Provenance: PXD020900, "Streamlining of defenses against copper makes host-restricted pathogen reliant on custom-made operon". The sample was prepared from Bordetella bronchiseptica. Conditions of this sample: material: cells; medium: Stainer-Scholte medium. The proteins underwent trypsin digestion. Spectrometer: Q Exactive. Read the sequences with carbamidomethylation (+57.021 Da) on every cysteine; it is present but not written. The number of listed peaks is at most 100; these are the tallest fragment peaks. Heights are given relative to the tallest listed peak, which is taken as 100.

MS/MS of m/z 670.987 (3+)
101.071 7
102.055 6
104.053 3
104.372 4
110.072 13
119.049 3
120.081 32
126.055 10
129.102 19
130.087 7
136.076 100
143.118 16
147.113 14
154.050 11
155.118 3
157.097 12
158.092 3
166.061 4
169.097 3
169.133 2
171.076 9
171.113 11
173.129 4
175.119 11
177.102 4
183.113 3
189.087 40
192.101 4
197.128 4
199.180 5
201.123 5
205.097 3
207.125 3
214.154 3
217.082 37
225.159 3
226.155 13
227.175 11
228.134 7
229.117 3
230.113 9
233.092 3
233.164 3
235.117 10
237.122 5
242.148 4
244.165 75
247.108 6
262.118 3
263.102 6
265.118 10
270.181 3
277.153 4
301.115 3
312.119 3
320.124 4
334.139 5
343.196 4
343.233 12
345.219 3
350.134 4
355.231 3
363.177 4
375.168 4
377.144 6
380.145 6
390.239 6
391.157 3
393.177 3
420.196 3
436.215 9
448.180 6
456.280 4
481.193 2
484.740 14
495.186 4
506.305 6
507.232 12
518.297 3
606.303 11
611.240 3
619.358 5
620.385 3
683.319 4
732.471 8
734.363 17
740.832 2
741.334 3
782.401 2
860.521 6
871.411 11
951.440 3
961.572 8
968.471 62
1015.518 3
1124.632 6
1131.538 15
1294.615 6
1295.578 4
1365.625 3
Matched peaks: {"imm Y": 136.076, "y9": 968.471, "imm F": 120.081, "a2": 129.102, "y7": 734.363, "internal GL-CO": 143.118, "y10": 1131.538, "y9++": 484.740, "imm H": 110.072, "b2": 157.097, "y5": 507.232, "internal GL": 171.113, "y6": 606.303, "y8": 871.411, "y1": 175.119, "internal PH": 235.117, "y8++": 436.215, "imm Q": 101.071, "internal QV": 228.134, "y11": 1294.615, "internal GGFD": 377.144, "internal FD": 263.102, "internal FDA": 334.139, "internal DAY": 350.134, "y12++": 683.319, "y3": 363.177, "internal GFD": 320.124, "internal GF-CO": 177.102, "imm M": 104.053, "internal GFDA": 391.157, "internal GF": 205.097, "y9-NH3": 951.440, "y12": 1365.625, "internal PH-CO": 207.125, "b3": 270.181, "y13++ isotope": 741.334, "y4": 420.196, "y1-NH3": 158.092, "internal GGF": 262.118, "y13++": 740.832}
Top hit: VGLGGFDAYYPHQVSGGMR (prob. 99%)
Modified residues: none | Molecular formula: C90H131N25O26S | Monoisotopic mass: 2009.9418 Da | Share of listed intensity explained: 51% | Cleavages seen: 14 of 18 | Protein: ABC transporter, ATP-binding protein (L490_2850, A0ABR4RBS6) | Organism: Bordetella bronchiseptica
Likely also present: SEYTQLLYVPK, 2+, precursor 670.86. Ions: y1 147.113, b2 217.082, y2 244.165, y3 343.233, b3 380.145, b4 481.193, y7 860.521, y8 961.572, y9 1124.632